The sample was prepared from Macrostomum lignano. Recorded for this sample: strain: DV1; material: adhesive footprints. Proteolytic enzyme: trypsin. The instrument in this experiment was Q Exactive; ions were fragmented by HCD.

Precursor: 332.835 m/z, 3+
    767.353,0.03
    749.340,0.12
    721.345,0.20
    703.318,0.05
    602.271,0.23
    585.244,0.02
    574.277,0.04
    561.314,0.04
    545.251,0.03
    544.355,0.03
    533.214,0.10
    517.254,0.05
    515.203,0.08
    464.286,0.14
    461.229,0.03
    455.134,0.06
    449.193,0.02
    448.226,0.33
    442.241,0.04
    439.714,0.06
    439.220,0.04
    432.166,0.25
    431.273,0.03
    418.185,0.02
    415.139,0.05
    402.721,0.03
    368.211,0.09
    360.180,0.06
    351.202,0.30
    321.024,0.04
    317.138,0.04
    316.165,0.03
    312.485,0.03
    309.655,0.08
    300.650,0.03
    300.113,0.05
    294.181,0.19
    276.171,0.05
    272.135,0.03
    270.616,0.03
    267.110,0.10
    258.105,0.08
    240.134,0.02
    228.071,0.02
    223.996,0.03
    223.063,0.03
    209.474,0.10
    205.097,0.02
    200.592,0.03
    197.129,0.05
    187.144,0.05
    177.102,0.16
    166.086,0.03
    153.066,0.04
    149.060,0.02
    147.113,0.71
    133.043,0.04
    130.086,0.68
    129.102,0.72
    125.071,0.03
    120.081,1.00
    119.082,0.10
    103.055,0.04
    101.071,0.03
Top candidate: TC[Carbamidomethyl]RDLGFK (confidence 99%)
PTMs: carbamidomethylation on C2 | Molecular formula: C42H69N13O13S | Theoretical neutral mass: 995.4859 Da | Share of listed intensity explained: 74% | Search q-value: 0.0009 | Order not fixed by the main ion series: none
Peak annotations:
    767.353,0.03 [unassigned]
    749.340,0.12 [unassigned]
    721.345,0.20 [unassigned]
    703.318,0.05 [b6]
    602.271,0.23 [unassigned]
    585.244,0.02 [unassigned]
    574.277,0.04 [unassigned]
    561.314,0.04 [unassigned]
    545.251,0.03 [internal-C[Carbamidomethyl]RDL]
    544.355,0.03 [unassigned]
    533.214,0.10 [b4]
    517.254,0.05 [unassigned]
    515.203,0.08 [b4-H2O]
    464.286,0.14 [y4]
    461.229,0.03 [unassigned]
    455.134,0.06 [unassigned]
    449.193,0.02 [unassigned]
    448.226,0.33 [y7^2]
    442.241,0.04 [internal-RDLG]
    439.714,0.06 [y7-NH3^2]
    439.220,0.04 [y7-H2O^2]
    432.166,0.25 [internal-C[Carbamidomethyl]RD]
    431.273,0.03 [unassigned]
    418.185,0.02 [b3]
    415.139,0.05 [unassigned]
    402.721,0.03 [unassigned]
    368.211,0.09 [y6^2]
    360.180,0.06 [unassigned]
    351.202,0.30 [y3]
    321.024,0.04 [unassigned]
    317.138,0.04 [internal-C[Carbamidomethyl]R]
    316.165,0.03 [unassigned]
    312.485,0.03 [unassigned]
    309.655,0.08 [unassigned]
    300.650,0.03 [unassigned]
    300.113,0.05 [unassigned]
    294.181,0.19 [y2]
    276.171,0.05 [y2-H2O]
    272.135,0.03 [internal-RD]
    270.616,0.03 [unassigned]
    267.110,0.10 [b4^2]
    258.105,0.08 [b4-H2O^2]
    240.134,0.02 [unassigned]
    228.071,0.02 [unassigned]
    223.996,0.03 [unassigned]
    223.063,0.03 [unassigned]
    209.474,0.10 [unassigned]
    205.097,0.02 [internal-GF]
    200.592,0.03 [b3-H2O^2]
    197.129,0.05 [unassigned]
    187.144,0.05 [unassigned]
    177.102,0.16 [internal-GF-CO]
    166.086,0.03 [unassigned]
    153.066,0.04 [unassigned]
    149.060,0.02 [unassigned]
    147.113,0.71 [y1]
    133.043,0.04 [imm. C(cam)]
    130.086,0.68 [y1-NH3]
    129.102,0.72 [y1-H2O]
    125.071,0.03 [unassigned]
    120.081,1.00 [imm. F]
    119.082,0.10 [unassigned]
    103.055,0.04 [unassigned]
    101.071,0.03 [unassigned]